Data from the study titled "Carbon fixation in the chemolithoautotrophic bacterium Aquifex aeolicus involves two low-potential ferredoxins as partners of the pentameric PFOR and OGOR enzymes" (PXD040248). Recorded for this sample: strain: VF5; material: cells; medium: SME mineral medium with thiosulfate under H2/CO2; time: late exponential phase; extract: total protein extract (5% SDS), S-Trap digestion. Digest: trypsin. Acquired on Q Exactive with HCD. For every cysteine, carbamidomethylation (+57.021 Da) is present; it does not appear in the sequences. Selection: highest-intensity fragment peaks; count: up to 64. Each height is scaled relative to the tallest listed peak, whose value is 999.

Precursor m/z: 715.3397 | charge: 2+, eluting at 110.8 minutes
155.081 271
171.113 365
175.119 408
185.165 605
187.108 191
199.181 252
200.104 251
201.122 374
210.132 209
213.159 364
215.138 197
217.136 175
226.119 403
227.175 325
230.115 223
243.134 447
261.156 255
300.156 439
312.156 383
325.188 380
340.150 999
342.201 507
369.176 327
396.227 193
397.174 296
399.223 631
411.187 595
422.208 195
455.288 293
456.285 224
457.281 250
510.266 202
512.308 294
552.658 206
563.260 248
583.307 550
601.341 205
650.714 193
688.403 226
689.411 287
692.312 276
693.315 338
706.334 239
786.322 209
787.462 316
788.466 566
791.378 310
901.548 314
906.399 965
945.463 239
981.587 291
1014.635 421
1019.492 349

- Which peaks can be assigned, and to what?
  563.260 is y5; 692.312 is y6 +E; 791.378 is y7 +V; 906.399 is y8 +D; 1019.492 is y9 +L; 340.150 is b3 +[Gln->pyro-Glu]-QEV; 411.187 is b4 +A; 312.156 is a3; 706.334 is precursor-H2O^2; 300.156 is internal EVA; 399.223 is internal VALD

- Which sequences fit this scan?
  [Gln->pyro-Glu]-QEVALDVESEAEK
Match probability: 99%